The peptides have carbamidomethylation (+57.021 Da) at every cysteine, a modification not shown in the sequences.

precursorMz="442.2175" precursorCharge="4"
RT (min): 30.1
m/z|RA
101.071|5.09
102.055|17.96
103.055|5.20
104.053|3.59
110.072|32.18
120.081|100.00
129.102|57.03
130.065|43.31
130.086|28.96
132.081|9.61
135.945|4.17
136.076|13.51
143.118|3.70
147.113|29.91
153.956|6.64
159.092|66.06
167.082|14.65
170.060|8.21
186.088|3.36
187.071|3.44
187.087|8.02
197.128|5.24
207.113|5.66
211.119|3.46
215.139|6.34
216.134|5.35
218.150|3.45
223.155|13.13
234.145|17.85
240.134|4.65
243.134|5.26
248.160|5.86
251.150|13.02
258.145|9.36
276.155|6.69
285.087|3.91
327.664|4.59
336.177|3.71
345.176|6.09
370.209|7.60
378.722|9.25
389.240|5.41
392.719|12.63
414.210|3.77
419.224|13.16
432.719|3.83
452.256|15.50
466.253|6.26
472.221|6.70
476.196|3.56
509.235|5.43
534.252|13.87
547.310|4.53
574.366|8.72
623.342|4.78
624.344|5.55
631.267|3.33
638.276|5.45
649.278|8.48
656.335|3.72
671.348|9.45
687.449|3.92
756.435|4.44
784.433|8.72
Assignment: KEARGELFWDDGQSK
Confidence: confident, 99%
Other possibilities: none
Elemental formula: C77H116N22O26
Theoretical neutral mass: 1764.8431 Da
Precursor mass error: -1.3 ppm
Explained intensity: 60%
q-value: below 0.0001
Protein: Sucrase-isomaltase, intestinal (Mgam, A0A571BF69)
Measured neutral mass: 1764.841 Da
Order not shown by the fragments: K1-E2, A3-E6, G12-Q13
Annotation: 120.081 is imm(F), 159.092 is imm(W), 129.102 is y1-H2O, 147.113 is y1, 130.086 is y1-NH3, 102.055 is imm(E), 234.145 is y2, 534.252 is y5, 419.224 is y4, 392.719 is b7++, 671.348 is b6, 258.145 is b2, 784.433 is b7, 649.278 is y6, 215.139 is EL-CO internal, 466.253 is b8++, 345.176 is y3-NH3, 216.134 is y2-H2O, 243.134 is EL internal, 101.071 is imm(Q), 240.134 is b2-H2O, 327.664 is b6-NH3++, 756.435 is a7, 414.210 is EARG internal, 336.177 is b6++, 187.071 is GE internal, 186.088 is GQ internal, 631.267 is y6-H2O

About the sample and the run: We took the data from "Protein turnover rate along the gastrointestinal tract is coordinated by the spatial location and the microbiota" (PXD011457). Sample organism: Mus musculus. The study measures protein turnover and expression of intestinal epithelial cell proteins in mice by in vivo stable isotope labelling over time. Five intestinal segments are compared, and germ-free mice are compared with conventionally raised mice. Sample conditions: fraction: SAX fraction pH 3. The peptides result from digestion with trypsin. Acquired with HCD fragmentation.